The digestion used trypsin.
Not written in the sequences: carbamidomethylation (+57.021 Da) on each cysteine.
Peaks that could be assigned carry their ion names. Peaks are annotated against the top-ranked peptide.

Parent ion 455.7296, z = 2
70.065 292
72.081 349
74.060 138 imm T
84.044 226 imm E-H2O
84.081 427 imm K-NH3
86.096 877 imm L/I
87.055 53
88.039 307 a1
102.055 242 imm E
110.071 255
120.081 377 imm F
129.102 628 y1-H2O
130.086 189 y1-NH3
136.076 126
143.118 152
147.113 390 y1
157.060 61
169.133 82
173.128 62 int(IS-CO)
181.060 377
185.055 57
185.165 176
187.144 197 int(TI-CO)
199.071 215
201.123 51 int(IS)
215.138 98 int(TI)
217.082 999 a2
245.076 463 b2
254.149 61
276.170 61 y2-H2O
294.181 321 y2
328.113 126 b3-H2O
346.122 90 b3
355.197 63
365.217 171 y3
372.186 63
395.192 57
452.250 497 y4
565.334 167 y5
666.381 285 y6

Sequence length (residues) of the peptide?
8 residues.

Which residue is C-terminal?
Lysine, written K.

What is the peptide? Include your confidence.
- DETISAFK [firm, 99%]